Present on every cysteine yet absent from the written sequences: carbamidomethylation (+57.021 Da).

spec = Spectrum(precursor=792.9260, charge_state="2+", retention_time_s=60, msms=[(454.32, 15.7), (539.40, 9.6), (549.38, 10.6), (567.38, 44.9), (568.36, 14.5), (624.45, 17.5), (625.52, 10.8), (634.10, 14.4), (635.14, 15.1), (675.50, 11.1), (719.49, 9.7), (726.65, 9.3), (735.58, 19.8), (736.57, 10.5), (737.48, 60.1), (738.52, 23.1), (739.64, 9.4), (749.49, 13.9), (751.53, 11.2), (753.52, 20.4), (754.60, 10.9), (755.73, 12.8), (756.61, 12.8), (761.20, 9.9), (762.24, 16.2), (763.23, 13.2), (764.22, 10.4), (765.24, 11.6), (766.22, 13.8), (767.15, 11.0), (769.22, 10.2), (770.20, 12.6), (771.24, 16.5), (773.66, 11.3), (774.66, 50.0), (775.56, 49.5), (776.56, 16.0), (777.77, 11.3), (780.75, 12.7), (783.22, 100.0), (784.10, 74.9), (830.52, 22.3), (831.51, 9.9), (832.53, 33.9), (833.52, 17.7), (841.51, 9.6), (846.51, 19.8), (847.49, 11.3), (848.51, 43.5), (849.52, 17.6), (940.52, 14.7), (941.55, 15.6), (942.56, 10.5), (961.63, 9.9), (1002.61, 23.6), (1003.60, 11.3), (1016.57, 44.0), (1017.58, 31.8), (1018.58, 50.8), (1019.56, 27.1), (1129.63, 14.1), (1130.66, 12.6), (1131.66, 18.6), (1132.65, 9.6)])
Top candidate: GGTTHLGLP[Oxidation]VFNTVR (0.55)
Measured neutral mass: 1583.837 Da
Peak assignments: 737.48 is b8; 1018.58 is y9; 567.38 is b6; 848.51 is y7; 832.53 is b9-H2O; 1019.56 is y9 M+1; 738.52 is b8 M+1; 735.58 is y6; 1131.66 is y10; 833.52 is b9-H2O M+1; 849.52 is y7 M+1; 624.45 is b7; 454.32 is b5; 635.14 is y11²⁺; 568.36 is b6 M+1; 549.38 is b6-H2O; 736.57 is y6 M+1; 961.63 is y8; 719.49 is b8-H2O; 1132.65 is y10 M+1; 539.40 is a6

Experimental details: The study profiles the proteome of Salmonella enterica serovar Typhimurium cells infected with the giant phage SPN3US. It compares them with an uninfected culture at 20 minutes post infection. Each sample's gel lane was cut into six slices that were analysed separately. The protease here was trypsin. Which instrument? LTQ Orbitrap Velos. MS2 resolution: low (0.5 m/z tolerance).